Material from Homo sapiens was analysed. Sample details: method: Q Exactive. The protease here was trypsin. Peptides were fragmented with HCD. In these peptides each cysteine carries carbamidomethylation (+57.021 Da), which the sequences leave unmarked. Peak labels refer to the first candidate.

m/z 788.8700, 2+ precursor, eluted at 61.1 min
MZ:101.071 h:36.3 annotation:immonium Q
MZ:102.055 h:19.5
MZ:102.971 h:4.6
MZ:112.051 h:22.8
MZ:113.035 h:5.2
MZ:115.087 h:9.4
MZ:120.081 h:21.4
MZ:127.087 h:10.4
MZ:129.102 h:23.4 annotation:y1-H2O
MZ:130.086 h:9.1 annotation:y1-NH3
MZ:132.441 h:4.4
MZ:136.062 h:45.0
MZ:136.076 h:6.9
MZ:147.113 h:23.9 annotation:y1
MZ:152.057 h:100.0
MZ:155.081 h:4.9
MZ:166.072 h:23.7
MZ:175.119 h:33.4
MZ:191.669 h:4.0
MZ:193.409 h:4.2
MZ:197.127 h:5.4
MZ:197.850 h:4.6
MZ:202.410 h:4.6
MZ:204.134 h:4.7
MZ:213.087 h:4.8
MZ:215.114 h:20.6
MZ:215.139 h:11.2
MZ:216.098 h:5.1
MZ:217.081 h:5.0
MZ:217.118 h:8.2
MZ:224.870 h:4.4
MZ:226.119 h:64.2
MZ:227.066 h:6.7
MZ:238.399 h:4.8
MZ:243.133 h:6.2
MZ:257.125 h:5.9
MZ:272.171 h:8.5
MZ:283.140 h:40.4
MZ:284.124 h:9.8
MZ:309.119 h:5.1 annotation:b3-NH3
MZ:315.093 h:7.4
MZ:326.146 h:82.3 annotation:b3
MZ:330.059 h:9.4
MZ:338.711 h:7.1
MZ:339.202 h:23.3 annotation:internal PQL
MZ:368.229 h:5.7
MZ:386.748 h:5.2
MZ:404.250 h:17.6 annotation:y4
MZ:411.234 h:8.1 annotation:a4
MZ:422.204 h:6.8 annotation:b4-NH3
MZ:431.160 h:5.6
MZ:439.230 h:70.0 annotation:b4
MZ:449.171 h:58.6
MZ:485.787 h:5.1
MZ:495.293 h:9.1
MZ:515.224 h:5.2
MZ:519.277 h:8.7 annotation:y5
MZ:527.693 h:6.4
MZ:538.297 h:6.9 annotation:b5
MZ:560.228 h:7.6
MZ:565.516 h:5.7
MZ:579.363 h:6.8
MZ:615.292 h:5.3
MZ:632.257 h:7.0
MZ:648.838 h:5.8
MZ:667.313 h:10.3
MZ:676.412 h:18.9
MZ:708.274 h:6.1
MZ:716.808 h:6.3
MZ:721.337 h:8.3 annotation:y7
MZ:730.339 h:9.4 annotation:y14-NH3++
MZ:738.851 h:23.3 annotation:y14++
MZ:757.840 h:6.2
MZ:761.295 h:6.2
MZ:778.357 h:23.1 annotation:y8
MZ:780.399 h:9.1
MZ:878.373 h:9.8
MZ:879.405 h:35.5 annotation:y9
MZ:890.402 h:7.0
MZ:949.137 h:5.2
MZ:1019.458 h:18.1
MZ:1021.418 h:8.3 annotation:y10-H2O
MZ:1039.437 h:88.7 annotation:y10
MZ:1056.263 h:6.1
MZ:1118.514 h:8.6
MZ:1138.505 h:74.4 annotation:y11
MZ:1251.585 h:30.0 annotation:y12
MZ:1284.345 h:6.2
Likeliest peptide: (+43.01)-GPQLVCTGSDDGTVK (prob. 99%)
Mods: carbamylation on the N-terminus
Monoisotopic mass: 1575.7199 Da
Mass error: +3.5 ppm
Matched intensity: 43%
Source protein: U5 small nuclear ribonucleoprotein 40 kDa protein (SNRNP40, Q96DI7)
Residues: 163-177
Organism: Homo sapiens
Residues whose order the peaks leave open: P2-Q3, S9-D10, G12-V14